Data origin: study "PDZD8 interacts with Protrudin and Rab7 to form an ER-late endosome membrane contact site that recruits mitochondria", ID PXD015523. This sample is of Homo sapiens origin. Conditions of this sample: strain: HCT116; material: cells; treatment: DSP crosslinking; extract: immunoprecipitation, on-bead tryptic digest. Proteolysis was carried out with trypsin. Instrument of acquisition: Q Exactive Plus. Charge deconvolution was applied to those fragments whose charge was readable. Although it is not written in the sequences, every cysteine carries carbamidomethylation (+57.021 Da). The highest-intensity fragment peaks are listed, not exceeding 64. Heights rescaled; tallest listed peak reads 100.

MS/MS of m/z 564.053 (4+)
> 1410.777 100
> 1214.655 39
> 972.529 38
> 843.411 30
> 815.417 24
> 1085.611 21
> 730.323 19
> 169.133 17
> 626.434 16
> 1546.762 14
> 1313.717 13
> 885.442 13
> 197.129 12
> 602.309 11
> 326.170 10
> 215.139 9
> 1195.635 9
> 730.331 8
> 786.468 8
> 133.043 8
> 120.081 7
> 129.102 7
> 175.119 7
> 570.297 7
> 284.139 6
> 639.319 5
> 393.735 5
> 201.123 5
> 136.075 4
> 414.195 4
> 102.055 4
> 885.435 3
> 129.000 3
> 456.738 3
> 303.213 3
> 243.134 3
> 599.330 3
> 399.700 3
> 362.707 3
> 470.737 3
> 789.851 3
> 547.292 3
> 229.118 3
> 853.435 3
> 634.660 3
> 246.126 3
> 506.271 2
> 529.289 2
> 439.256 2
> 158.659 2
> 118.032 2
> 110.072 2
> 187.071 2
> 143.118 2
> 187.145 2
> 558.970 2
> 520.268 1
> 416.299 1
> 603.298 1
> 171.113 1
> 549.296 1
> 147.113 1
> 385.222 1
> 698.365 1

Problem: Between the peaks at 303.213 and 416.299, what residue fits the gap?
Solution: The observed gap, 113.086, agrees with the residue mass of leucine or isoleucine (L/I), 113.084.

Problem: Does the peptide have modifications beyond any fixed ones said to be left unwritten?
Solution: No modification to report.

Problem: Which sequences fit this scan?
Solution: GNRLECLPVELGECPLLKR
How sure: 99%

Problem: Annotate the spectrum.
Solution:
175.119,y1+
303.213,y2+
416.299,y3+
626.434,y5+
786.468,y6+
393.735,y6++
972.529,y8+
1085.611,y9+
1214.655,y10+
1313.717,y11+
1410.777,y12+
570.297,b5+
730.331,b6+
843.411,b7+
470.737,b8++
520.268,b9++
385.222,y6-NH3++
815.417,a7+
143.118,internal-LG-CO
169.133,internal-PV-CO
171.113,internal-LG
187.071,internal-GE
197.129,internal-PV
201.123,internal-VE-CO
215.139,internal-LE-CO
229.118,internal-VE
243.134,internal-LE
326.170,internal-PVE
439.256,internal-LPVE
102.055,immonium E
133.043,immonium C(cam)

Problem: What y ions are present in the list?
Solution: y1, y2, y3, y5, y6, y8, y9, y10, y11 and y12.

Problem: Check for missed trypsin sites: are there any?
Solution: n = 2; after R3 and K18.

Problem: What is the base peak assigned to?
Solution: The peak at m/z 1410.777 comes from y12+, that is, the last 12 residues (PVELGECPLLKR), charge 1+.

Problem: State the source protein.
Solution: Volume-regulated anion channel subunit LRRC8A (LRRC8A, Q8IWT6), residues 763 to 781.